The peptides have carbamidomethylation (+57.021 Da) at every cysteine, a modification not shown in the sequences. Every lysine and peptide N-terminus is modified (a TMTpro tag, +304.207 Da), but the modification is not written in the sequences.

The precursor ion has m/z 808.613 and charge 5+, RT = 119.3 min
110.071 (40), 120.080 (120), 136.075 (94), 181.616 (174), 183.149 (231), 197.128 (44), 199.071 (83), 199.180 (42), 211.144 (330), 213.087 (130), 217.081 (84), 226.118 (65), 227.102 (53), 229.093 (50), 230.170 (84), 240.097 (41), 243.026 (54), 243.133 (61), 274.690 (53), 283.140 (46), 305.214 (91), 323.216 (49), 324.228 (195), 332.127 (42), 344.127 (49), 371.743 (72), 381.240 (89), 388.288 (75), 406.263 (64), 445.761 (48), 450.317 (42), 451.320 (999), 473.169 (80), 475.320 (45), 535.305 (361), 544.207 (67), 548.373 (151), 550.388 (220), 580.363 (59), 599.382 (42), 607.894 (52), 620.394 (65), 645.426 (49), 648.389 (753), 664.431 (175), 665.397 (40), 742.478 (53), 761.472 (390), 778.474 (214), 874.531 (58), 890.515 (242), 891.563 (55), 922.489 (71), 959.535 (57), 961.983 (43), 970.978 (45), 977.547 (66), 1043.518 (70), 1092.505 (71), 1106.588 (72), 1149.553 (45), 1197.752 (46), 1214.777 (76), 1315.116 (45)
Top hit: TELLESEQGS[+79.9663]PNVHNYPDMEAVPLLLNNVK (confidence 80%) or TELLESEQGSPNVHNY[+79.9663]PDMEAVPLLLNNVK (confidence 5%)
Localization is not certain.
Protein match: Krueppel-like factor 12 (KLF12, Q9Y4X4)
Position in protein: 33-62
Species: Homo sapiens
Neutral mass: 4038.029 Da
Fragment annotation (top candidate): {"451.320": "y1+", "550.388": "y2+", "664.431": "y3+", "778.474": "y4+", "891.563": "y5+", "1214.777": "y8+", "607.894": "y8++", "406.263": "b1+", "535.305": "b2+", "648.389": "b3+", "761.472": "b4+", "890.515": "b5+", "977.547": "b6+", "1106.588": "b7+", "874.531": "y5-NH3+", "1197.752": "y8-NH3+", "599.382": "y8-NH3++", "959.535": "b6-H2O+", "620.394": "a3+", "183.149": "internal PL-CO", "197.128": "internal VP", "199.071": "internal ES-H2O", "211.144": "internal PL", "213.087": "internal PD", "217.081": "internal ES", "229.093": "internal NN", "243.133": "internal EL", "324.228": "internal PLL", "332.127": "internal MEA", "344.127": "internal PDM", "473.169": "internal PDME", "544.207": "internal PDMEA", "665.397": "internal PLLLNN", "110.071": "Imm-H", "136.075": "Imm-Y", "305.214": "whole tag"}

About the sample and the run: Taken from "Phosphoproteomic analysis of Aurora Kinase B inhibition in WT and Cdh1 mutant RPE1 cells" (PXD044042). Organism of origin: Homo sapiens. Sample conditions: strain: RPE1; material: cells; tmt mix: wild type and Cdh1 mutant, barasertib and untreated. Proteolysis was carried out with trypsin. Instrument used: Orbitrap Eclipse. Fragmentation used: HCD.